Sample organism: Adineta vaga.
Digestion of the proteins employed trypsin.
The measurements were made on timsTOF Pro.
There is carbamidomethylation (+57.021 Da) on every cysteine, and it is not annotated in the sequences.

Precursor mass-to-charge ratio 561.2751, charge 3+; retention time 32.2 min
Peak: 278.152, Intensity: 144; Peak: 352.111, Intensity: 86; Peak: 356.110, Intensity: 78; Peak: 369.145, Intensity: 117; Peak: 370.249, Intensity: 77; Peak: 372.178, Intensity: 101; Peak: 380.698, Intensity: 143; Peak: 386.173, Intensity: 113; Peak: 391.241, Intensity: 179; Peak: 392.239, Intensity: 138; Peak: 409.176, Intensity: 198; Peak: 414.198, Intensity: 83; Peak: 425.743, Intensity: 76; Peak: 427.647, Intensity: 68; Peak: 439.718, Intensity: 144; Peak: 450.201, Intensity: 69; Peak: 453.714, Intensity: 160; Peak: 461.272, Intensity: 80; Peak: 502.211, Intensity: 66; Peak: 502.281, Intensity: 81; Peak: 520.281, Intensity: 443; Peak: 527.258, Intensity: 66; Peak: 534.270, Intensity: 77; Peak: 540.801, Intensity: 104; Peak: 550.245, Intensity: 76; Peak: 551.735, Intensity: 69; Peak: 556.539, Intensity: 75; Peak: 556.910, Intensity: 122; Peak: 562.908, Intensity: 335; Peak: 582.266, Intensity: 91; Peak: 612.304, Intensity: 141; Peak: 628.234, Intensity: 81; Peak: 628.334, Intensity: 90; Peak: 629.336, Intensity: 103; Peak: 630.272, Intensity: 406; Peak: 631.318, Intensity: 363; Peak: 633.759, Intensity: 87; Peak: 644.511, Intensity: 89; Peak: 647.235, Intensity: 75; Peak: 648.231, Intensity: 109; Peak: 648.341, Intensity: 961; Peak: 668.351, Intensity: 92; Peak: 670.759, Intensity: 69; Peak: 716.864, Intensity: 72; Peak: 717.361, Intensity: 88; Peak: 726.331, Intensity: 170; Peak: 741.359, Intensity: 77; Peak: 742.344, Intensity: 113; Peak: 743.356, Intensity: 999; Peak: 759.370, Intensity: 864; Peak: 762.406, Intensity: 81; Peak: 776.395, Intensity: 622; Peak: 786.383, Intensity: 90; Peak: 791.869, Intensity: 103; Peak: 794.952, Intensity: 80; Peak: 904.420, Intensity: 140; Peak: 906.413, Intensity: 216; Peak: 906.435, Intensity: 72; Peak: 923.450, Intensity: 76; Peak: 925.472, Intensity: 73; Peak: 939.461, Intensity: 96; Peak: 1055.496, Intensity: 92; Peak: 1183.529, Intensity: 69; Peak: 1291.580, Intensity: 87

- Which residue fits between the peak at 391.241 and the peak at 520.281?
  Gap: 129.040 | Match: glutamate (E) | Residue mass: 129.043

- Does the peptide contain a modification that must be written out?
  None to report.

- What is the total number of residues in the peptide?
  13 residues in total.

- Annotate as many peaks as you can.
  278.152  y2
391.241  y3
520.281  y4
648.341  y5
776.395  y6
939.461  y7
1183.529  y9
370.249  b3
628.334  b5
743.356  b6
372.178  b6++
906.413  b7
453.714  b7++
1291.580  b10
631.318  y5-NH3
759.370  y6-NH3
726.331  b6-NH3

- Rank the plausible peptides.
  {"LKQEEDYQQELMK": 0.99}

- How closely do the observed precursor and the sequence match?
  theoretical_mz=561.2749; error=+0.3 ppm.

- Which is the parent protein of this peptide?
  Tumor protein D54 (BJG266_LOCUS38108, A0A813U2Y2, Adineta steineri), residues 39 to 51.